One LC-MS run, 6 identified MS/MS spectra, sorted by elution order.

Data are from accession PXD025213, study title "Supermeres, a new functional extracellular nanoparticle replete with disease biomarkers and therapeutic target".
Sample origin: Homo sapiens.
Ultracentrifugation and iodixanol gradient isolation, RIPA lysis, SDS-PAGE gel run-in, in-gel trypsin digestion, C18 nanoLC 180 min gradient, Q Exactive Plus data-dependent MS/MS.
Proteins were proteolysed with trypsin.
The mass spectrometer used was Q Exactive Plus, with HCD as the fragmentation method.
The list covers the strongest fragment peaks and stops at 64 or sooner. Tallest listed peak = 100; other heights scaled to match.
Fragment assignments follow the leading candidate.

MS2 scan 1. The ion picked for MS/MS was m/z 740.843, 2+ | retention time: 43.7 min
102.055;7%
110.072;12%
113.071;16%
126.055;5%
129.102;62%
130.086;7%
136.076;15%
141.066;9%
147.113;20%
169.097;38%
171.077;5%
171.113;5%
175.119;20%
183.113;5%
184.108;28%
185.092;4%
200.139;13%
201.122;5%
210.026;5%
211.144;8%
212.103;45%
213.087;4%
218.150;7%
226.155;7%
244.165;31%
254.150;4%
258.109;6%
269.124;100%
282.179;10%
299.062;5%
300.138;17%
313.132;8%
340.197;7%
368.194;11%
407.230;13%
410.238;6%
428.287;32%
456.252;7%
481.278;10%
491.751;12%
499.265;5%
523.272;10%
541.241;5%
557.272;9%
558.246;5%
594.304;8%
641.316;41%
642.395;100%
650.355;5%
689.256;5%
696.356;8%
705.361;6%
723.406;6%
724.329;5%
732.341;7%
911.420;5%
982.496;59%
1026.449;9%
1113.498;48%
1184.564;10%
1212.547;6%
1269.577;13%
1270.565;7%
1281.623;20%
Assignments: 269.124 = b3, 129.102 = y1-H2O, 1113.498 = y10, 212.103 = b2, 244.165 = y2, 184.108 = a2, 147.113 = y1, 113.071 = a1, 136.076 = imm. Y, 1269.577 = y12, 407.230 = y3, 368.194 = b4, 141.066 = b1, 1026.449 = y9, 130.086 = y1-NH3, 732.341 = parent-NH3^2+, 226.155 = y2-H2O, 340.197 = a4, 1212.547 = y11, 911.420 = y8, 650.355 = y6
Peptide matches:
1) (+26)-NAGVSDC(cam)TATAYPK | 0.85
From protein: Cell migration-inducing and hyaluronan-binding protein (CEMIP, Q8WUJ3); Organism: Homo sapiens; Order not shown by the fragments: C7-T8, A9-A11

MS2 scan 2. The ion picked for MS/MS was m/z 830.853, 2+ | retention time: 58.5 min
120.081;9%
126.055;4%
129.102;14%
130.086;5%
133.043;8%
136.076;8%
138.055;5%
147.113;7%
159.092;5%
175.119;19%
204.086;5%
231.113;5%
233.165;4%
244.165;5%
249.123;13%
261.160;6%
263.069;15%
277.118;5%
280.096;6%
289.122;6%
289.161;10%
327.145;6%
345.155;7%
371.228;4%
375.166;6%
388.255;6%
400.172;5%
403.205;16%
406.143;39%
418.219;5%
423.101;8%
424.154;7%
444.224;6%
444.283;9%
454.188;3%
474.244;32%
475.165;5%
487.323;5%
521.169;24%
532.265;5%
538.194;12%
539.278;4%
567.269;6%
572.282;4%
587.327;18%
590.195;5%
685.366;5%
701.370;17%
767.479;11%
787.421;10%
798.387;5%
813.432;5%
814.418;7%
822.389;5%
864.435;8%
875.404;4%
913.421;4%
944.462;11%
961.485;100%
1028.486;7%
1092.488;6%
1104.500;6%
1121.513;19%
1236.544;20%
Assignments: 961.485 = y8, 406.143 = b3-H2O, 474.244 = y4, 521.169 = b4-H2O, 1236.544 = y10, 175.119 = y1, 1121.513 = y9, 587.327 = y5, 701.370 = y6, 403.205 = y3, 263.069 = internal M(ox)D, 249.123 = a2, 944.462 = y8-NH3, 289.161 = y2, 120.081 = imm. F, 136.076 = imm. Y, 864.435 = y7, 423.101 = internal M(ox)DC(cam), 133.043 = imm. C(cam), 424.154 = b3, 375.166 = internal PYN, 277.118 = b2
Peptide matches:
1) EFM(ox)DC(cam)PYNLANNR isolated at M+1 | 0.99
Order not shown by the fragments: E1-F2

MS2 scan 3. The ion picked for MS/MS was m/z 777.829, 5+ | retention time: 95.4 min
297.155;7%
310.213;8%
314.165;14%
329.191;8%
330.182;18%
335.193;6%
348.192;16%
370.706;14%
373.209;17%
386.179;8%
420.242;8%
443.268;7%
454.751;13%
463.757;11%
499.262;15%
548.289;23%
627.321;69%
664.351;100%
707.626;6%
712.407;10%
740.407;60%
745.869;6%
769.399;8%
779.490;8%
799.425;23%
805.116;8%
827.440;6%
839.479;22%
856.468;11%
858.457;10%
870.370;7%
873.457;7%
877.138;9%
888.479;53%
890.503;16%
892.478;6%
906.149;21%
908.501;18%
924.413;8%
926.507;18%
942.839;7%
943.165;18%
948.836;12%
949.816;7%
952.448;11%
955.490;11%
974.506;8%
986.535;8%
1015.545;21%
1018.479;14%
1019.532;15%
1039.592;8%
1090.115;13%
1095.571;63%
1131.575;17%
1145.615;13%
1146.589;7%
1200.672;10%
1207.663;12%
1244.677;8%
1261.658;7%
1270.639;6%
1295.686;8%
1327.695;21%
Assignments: 627.321 = b5, 740.407 = b6, 888.479 = y9, 839.479 = b7, 906.149 = y25^3+, 1015.545 = y28^3+, 926.507 = b8, 908.501 = b8-H2O, 499.262 = b4, 370.706 = b6^2+, 314.165 = b5^2+, 1090.115 = y20^2+, 1145.615 = y11, 454.751 = b8-H2O^2+, 948.836 = y26^3+, 463.757 = b8^2+, 712.407 = a6, 877.138 = y24^3+, 805.116 = y22^3+, 986.535 = y27^3+, 386.179 = b3, 1244.677 = y12, 1039.592 = b9, 420.242 = b7^2+, 335.193 = y3
Peptide matches:
1) RNDIQIVSLQSSEPHPHLDVLLFVEKPGSAQISTK isolated at M+2 | 0.90
From protein: Protocadherin Fat 1 (FAT1, Q14517); Organism: Homo sapiens; Order not shown by the fragments: R1-D3, S12-E13, P14-H15, P16-F23, E25-K26, P27-I32, S33-K35

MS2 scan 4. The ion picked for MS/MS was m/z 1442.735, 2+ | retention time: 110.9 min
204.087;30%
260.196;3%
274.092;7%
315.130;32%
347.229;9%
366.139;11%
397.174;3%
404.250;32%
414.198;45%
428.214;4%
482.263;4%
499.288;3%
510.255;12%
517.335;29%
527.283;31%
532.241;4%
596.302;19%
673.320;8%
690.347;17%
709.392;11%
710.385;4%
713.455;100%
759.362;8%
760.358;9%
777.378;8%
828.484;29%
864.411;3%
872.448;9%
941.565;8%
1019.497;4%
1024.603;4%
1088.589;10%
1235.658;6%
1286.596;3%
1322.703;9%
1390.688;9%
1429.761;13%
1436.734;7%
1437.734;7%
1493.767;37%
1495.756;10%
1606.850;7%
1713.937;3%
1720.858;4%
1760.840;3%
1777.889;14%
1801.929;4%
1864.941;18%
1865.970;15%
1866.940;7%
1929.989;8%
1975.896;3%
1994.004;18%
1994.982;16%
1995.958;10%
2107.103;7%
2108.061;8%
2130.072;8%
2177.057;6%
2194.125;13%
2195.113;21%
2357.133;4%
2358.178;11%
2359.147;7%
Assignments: 713.455 = y7, 414.198 = b4, 1493.767 = y14, 404.250 = y4, 315.130 = b3, 527.283 = b5, 517.335 = y5, 828.484 = y8, 2195.113 = y21 iso1, 1994.004 = y19, 1864.941 = y18, 690.347 = b6, 1777.889 = y17, 1429.761 = y14-CH4SO, 2194.125 = y21, 510.255 = b5-NH3, 1088.589 = y10, 1322.703 = y12, 1390.688 = b13, 872.448 = b8-H2O, 347.229 = y3, 760.358 = b7-NH3, 777.378 = b7, 941.565 = y9, 673.320 = b6-NH3, 1929.989 = y19-CH4SO, 759.362 = b7-H2O, 2107.103 = y20, 1437.734 = y13 iso1, 1436.734 = y13, 1606.850 = y15, 2177.057 = y21-NH3, 1235.658 = y11, 2357.133 = y22, 1024.603 = y10-CH4SO, 1019.497 = b9, 260.196 = y2, 499.288 = a5, 397.174 = b4-NH3
Peptide matches:
1) NAEVLYSIESGNIGNSFM(ox)IDPVLGSIK isolated at M+1 | 0.99
From protein: Protocadherin Fat 1 (FAT1, Q14517); Organism: Homo sapiens; Order not shown by the fragments: N1-E3, G11-N12, P21-V22, I26-K27

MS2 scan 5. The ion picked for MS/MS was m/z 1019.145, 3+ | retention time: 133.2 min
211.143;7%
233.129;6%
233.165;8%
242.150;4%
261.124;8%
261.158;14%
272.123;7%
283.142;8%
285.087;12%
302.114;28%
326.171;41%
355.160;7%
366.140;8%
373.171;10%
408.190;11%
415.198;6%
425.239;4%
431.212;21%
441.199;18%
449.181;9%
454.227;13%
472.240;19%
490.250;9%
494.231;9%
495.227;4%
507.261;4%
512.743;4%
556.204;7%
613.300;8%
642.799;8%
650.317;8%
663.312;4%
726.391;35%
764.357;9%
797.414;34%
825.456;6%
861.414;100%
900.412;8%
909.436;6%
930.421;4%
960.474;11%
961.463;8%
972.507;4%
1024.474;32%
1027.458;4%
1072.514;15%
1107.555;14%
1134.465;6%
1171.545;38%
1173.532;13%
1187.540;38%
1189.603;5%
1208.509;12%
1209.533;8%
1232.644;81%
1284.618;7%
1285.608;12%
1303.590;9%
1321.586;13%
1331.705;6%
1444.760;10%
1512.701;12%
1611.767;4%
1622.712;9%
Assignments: 861.414 = y8, 1171.545 = y10, 797.414 = y8-CH4SO, 1024.474 = y9, 431.212 = y8^2+, 472.240 = b5-H2O, 1321.586 = b11, 1208.509 = b10, 408.190 = internal FYP, 960.474 = y9-CH4SO, 373.171 = b4-H2O, 1303.590 = b11-H2O, 490.250 = b5, 764.357 = y7, 1622.712 = b13, 449.181 = internal WDF, 494.231 = y4, 650.317 = y6, 556.204 = internal YNYD, 1284.618 = y11, 272.123 = b3-H2O, 415.198 = internal IWD, 930.421 = b8, 512.743 = y9^2+
Peptide matches:
1) TTSTVYNYDYIWDFIFYPNGVM(ox)EAK isolated at M+2 | 0.99
From protein: Diamine oxidase [copper-containing] (AOC1, P19801); Organism: Homo sapiens; Order not shown by the fragments: T1-V5, Y6-Y8, D9-Y10, W12-D13, G20-V21, M22-K25

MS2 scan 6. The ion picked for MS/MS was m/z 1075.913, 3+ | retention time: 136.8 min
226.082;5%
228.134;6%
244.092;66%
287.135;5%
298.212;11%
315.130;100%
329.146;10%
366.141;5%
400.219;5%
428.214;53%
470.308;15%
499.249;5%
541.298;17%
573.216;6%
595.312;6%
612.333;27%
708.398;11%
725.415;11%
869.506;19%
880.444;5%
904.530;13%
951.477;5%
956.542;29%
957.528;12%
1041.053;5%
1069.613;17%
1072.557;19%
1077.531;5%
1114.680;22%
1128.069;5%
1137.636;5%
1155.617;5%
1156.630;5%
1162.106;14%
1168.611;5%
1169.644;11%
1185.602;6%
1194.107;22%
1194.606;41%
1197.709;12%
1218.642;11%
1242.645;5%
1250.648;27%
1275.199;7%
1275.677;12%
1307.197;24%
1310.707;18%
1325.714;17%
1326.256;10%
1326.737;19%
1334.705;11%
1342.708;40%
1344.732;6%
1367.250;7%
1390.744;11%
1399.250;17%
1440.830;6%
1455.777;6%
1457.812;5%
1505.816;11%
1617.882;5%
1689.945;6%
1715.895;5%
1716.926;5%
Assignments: 315.130 = b3, 244.092 = b2, 428.214 = b4, 1194.606 = y20^2+ iso1, 1342.708 = y23^2+, 956.542 = y8, 1250.648 = y21^2+, 612.333 = b6, 1307.197 = y22^2+, 1194.107 = y20^2+, 1072.557 = y18^2+, 869.506 = y7, 1326.737 = y11-H2O, 1310.707 = y23-CH4SO^2+, 1399.250 = y24^2+, 1069.613 = y9, 541.298 = b5, 1162.106 = y20-CH4SO^2+, 1197.709 = y10, 298.212 = internal ALI, 725.415 = b7, 1218.642 = y21-CH4SO^2+, 1390.744 = y24-NH3^2+, 708.398 = b7-NH3, 1367.250 = y24-CH4SO^2+, 228.134 = internal LN, 1455.777 = y25^2+, 1185.602 = y20-NH3^2+, 595.312 = b6-NH3, 1440.830 = y12-NH3, 1344.732 = y11, 1715.895 = y14, 1457.812 = y12, 1128.069 = y19-H2O^2+, 226.082 = b2-H2O, 400.219 = a4, 287.135 = a3
Peptide matches:
1) NEALIALLNEGEELEELM(ox)KLSPEELLLR isolated at M+1 | 0.99
From protein: Plastin-1 (PLS1, Q14651); Organism: Homo sapiens; Order not shown by the fragments: N1-E2, N9-E10, G11-L14, P22-R28